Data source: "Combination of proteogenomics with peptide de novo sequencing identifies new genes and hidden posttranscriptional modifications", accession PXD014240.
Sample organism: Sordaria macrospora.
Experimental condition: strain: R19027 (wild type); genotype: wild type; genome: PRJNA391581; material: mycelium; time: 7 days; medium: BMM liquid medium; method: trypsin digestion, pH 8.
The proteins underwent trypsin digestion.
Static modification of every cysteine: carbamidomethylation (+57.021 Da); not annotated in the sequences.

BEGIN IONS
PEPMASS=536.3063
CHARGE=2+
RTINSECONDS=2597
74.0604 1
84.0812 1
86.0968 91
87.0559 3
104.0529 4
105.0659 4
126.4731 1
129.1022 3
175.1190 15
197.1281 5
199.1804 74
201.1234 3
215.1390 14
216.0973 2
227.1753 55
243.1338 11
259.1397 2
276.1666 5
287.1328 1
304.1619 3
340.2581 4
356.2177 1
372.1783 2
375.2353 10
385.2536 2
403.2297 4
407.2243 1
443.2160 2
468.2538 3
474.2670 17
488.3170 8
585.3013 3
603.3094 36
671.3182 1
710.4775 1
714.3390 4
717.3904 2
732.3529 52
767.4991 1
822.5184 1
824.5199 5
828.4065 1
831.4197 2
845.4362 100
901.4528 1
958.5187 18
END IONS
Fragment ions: y_1 (175.1190) | y_2 (304.1619) | y_3 (403.2297) | y_4 (474.2670) | y_5 (603.3094) | y_6 (732.3529) | y_7 (845.4362) | y_8 (958.5187) | b_2 (227.1753) | b_3 (340.2581) | y_2-NH3 (287.1328) | y_5-H2O (585.3013) | y_6-H2O (714.3390) | y_7-NH3 (828.4065) | a_2 (199.1804) | LE-CO internal (215.1390) | LE internal (243.1338) | LLE internal (356.2177) | LEE internal (372.1783) | LEEA internal (443.2160) | imm. L/I (86.0968)
Match: ILLEEAVER
Posterior probability: 99%
Modifications: none
Calculated monoisotopic mass: 1070.5972 Da
Error: +0.8 ppm
Share of listed intensity explained: 87%
Backbone bonds with an ion: 8 of 8
Source protein: VPS9 domain-containing protein (SMACR_02200, A0A8S8ZMQ9)
Taxon: Sordaria macrospora
Observed mass: 1070.598 Da